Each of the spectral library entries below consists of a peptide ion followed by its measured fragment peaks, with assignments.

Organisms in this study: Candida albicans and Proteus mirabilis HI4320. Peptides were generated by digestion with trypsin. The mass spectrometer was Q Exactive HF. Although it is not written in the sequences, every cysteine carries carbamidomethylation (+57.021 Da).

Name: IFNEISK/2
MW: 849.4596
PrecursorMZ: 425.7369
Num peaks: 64
120.081 100 Imm-F
129.102 17 y1-18
130.087 9 y1-17
136.076 7
141.102 2
147.112 16 y1
155.118 5
157.133 2
158.093 3
170.092 3
171.113 3
175.119 14
176.107 14
183.113 5 internal IS-18
185.165 2
186.091 3
197.129 2
198.087 4
199.071 2
200.139 8
201.123 4 internal IS
215.139 3 internal EI-28
216.098 8 internal NE-28
216.134 8 y2-18
217.098 3
221.127 5
223.155 3
226.081 6 internal NE-18
233.165 18 a2
234.145 26 y2
235.082 3
243.134 2 internal EI
244.092 25 internal NE
246.181 3
251.103 3
251.150 4
252.109 5
261.159 3 b2
262.118 22 internal FN
291.120 5
292.104 3
302.816 2
309.130 7
312.155 3
329.218 3 y3-18
340.148 3
347.228 12 y3
357.176 8 internal NEI
363.166 2
374.135 6
382.182 4
391.161 26 internal FNE
409.192 5
410.177 4
428.288 2
440.235 2
458.257 3 y4-18
459.227 2
476.266 5 y4
553.321 3
573.284 3 y5-17
590.315 11 y5
622.327 2
737.380 10 y6
Probability correct: 99%

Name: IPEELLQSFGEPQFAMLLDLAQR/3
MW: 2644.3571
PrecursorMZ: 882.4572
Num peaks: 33
120.081 100 Imm-F
129.102 17
136.076 25
173.092 15
175.119 38 y1
198.124 15 internal PQ-28
201.087 24
211.797 10
215.139 11
219.111 14 internal FA
226.119 85 internal PQ
229.119 13 internal LD
284.161 16
318.825 10
356.145 21 internal PEE
359.942 11
363.166 10 internal QSF
373.188 13 internal PQF
374.213 11 y3
469.230 36 b4
487.300 55 y4
491.391 10
554.318 15 a5
582.314 32 b5
602.327 33 y5
695.397 15 b6
715.413 50 y6
828.488 35 y7
959.528 30 y8
970.297 11
1030.581 29 y9
1177.626 14 y10
1243.599 16 b11
Probability correct: 99%

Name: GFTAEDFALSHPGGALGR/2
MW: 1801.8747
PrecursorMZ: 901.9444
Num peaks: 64
120.081 26 Imm-F
127.087 3
129.102 5
136.075 9
145.097 5 internal TA-28
158.092 4 y1-17
173.092 9 internal TA
175.119 8 y1
177.103 22 a2
187.145 4
201.088 3 internal AE
201.124 3 internal LS
205.097 17 b2
218.667 3
219.113 5 internal FA
231.113 3
232.141 6 y2
234.145 3
235.111 4
235.145 6
262.121 3
263.105 5 internal DF
263.139 10
275.141 3
283.140 8 internal PGGA
288.134 25 b3-18
302.838 3
306.146 17 b3
316.114 5 internal AED
331.174 3
334.139 6 internal DFA
334.177 5
345.223 4 y3
359.171 13 b4-18
368.227 4
374.136 5
377.181 7 b4
396.223 6 internal PGGAL
417.163 8 internal TAED
445.171 3
460.239 10
473.283 3 y5
488.208 4 b5-18
530.304 12 y6
550.233 3
567.324 6
603.241 6 b6-18
610.333 7 y7-17
621.263 3
627.358 100 y7
712.383 3
746.407 3
764.418 22 y8
834.424 3 y9-17
851.449 43 y9
964.534 25 y10
1035.574 26 y11
1134.080 3
1182.633 16 y12
1297.672 13 y13
1298.659 8
1426.690 9 y14
1497.714 4
1498.730 5
Probability correct: 99%